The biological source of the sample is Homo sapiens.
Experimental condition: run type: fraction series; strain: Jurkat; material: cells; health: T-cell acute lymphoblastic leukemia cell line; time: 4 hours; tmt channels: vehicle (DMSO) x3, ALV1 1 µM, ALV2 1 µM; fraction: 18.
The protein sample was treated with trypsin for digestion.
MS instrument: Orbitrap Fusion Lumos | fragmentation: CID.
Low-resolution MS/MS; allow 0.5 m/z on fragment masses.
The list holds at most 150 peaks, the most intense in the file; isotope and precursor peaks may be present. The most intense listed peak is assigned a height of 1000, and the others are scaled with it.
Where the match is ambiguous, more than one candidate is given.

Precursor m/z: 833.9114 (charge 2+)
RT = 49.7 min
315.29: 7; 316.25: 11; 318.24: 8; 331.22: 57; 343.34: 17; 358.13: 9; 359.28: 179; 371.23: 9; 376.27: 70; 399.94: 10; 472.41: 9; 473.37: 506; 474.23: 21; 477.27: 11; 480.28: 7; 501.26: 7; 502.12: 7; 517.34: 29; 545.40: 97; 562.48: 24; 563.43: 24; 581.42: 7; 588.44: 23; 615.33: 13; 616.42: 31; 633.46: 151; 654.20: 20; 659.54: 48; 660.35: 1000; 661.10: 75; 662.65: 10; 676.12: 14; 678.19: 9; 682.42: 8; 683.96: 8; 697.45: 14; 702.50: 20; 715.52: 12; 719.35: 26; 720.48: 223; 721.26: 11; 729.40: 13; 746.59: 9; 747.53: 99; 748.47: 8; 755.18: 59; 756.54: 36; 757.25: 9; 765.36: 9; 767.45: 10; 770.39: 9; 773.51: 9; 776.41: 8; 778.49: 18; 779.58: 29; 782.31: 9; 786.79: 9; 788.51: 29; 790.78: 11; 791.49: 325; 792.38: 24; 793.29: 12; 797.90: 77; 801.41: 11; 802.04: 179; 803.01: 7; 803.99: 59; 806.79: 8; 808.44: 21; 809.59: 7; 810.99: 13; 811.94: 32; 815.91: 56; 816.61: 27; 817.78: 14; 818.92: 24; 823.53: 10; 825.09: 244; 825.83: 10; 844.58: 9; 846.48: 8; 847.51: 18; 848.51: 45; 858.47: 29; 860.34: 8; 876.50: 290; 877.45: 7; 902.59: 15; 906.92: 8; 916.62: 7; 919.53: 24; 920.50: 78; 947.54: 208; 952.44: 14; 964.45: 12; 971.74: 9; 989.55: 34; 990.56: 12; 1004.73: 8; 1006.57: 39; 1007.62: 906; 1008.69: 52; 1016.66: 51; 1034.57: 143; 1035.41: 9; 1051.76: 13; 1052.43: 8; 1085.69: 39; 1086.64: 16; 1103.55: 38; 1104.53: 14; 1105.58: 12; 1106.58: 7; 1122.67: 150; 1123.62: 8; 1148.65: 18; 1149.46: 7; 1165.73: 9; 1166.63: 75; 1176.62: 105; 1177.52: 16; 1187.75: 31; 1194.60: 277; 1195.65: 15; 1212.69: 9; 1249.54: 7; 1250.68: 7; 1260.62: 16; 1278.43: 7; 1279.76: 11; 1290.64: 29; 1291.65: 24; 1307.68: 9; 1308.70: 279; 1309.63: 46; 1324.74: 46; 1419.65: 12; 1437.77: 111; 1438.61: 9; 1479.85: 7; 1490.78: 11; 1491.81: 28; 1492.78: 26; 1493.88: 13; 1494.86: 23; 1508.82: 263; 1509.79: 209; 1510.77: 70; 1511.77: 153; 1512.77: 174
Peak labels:
376.27	y1+
473.37	y2+
633.46	y3+
720.48	y4+
791.49	y5+
920.50	y6+
1007.62	y7+
1122.67	y8+
1308.70	y9+
359.28	b1+
545.40	b2+
660.35	b3+
747.53	b4+
876.50	b5+
947.54	b6+
1034.57	b7+
1194.60	b8+
616.42	y3-NH3+
989.55	y7-H2O+
1290.64	y9-H2O+
858.47	b5-H2O+
1016.66	b7-H2O+
1176.62	b8-H2O+
331.22	a1+
517.34	a2+
848.51	a5+
919.53	a6+
1006.57	a7+
1166.63	a8+
825.09	precursor-H2O++
474.23	y2+ iso1
748.47	b4+ iso1
792.38	y5+ iso1
877.45	b5+ iso1
1008.69	y7+ iso1
1035.41	b7+ iso1
1123.62	y8+ iso1
1177.52	b8-H2O+ iso1
1195.65	b8+ iso1
1309.63	y9+ iso1
Top hit: [TMT6plex]-EWDSEASC[Carbamidomethyl]PK[TMT6plex]
How sure: 0.99
Modified residues: a TMT 6/10/11-plex tag on the N-terminus, carbamidomethylation on C8 and a TMT 6/10/11-plex tag on K10 | Calculated mass: 1665.8074 Da | Mass error: +0.5 ppm | Explained intensity: 67% | Source protein: Cell death regulator Aven (AVEN, Q9NQS1) | Location: 162-171